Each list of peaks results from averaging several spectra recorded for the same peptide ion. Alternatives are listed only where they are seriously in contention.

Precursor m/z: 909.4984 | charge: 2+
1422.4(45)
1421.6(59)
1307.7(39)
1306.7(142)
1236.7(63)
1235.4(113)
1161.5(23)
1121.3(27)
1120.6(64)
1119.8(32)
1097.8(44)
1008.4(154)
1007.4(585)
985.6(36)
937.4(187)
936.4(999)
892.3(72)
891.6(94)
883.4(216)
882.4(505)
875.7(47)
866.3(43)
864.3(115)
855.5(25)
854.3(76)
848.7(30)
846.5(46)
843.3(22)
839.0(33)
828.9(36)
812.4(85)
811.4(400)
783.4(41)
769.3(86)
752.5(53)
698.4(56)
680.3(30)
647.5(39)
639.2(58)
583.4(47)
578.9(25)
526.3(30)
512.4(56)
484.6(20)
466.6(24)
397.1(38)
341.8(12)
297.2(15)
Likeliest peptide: GIDLIADIAPSLLESYK (prob. 99%)
PTMs: none | Chemical formula: C83H136N18O27 | Monoisotopic mass: 1816.9822 Da | Backbone bonds with an ion: 9 of 16 | Protein match: Cell wall alpha-1,3-glucan synthase ags1 (ags1, Q9USK8) | Residues whose order the peaks leave open: G1-I5, P10-S11, S15-K17
Annotation: {"936.4": "y8", "1007.4": "y9", "882.4": "b9", "811.4": "b8", "883.4": "b9 M+1", "937.4": "y8 M+1", "1008.4": "y9 M+1", "1306.7": "y12", "864.3": "b9-H2O", "1235.4": "y11", "812.4": "b8 M+1", "1120.6": "y10", "1421.6": "b14", "639.2": "y5", "698.4": "b7", "512.4": "b5", "752.5": "y6", "583.4": "b6", "1422.4": "b14 M+1", "783.4": "a8", "1307.7": "y12 M+1", "397.1": "y3", "526.3": "y4", "680.3": "b7-H2O", "1161.5": "b12-H2O"}

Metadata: The specimen is from Schizosaccharomyces pombe. Fragmentation mode: CID. Low-resolution MS/MS; allow 0.5 m/z on fragment masses.